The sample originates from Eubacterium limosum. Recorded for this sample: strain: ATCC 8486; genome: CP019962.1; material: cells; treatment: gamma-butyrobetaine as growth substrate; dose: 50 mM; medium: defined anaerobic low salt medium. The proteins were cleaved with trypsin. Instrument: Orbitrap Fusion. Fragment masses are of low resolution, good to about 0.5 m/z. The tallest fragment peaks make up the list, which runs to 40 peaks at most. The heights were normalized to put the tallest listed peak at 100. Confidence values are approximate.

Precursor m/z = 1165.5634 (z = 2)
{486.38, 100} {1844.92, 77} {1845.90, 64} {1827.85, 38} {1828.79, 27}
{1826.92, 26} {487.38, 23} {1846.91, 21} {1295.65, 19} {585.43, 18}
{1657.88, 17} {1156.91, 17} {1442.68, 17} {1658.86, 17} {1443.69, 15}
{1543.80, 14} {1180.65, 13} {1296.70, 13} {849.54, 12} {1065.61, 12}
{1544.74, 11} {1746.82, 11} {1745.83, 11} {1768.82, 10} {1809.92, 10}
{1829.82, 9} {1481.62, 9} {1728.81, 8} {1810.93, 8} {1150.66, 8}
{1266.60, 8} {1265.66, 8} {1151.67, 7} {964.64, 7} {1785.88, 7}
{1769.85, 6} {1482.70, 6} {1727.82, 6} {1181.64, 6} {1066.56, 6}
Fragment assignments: 486.38 is y4, 487.38 is y4 iso1, 585.43 is y5, 849.54 is y7, 964.64 is y8, 1065.61 is y9, 1066.56 is y9 iso1, 1150.66 is b10, 1151.67 is b10 iso1, 1156.91 is p-H2O++, 1180.65 is y10, 1181.64 is y10 iso1, 1265.66 is b11, 1295.65 is y11, 1296.70 is y11 iso1, 1442.68 is y12, 1443.69 is y12 iso1, 1481.62 is b13, 1482.70 is b13 iso1, 1543.80 is y13, 1544.74 is y13 iso1, 1657.88 is y14, 1658.86 is y14 iso1, 1727.82 is b15-H2O, 1728.81 is b15-NH3, 1745.83 is b15, 1746.82 is b15 iso1, 1768.82 is y15-NH3, 1769.85 is y15-NH3 iso1, 1785.88 is y15, 1826.92 is b16-H2O, 1827.85 is b16-NH3, 1828.79 is b16-NH3 iso1, 1844.92 is b16, 1845.90 is b16 iso1
First choice: VGFLQQNTFDDTDTYVPLEK
Probability: 99%
Runners-up: none found
Mass error: +0.4 ppm
Bonds covered: 11 of 19
From protein: V-type ATP synthase alpha chain (atpA, A0AAC9QWM9)
Protein positions: 504-523
Taxon: Eubacterium limosum
Precursor neutral mass: 2329.112 Da
Residues whose order the peaks leave open: V1-Q5, T14-Y15, P17-K20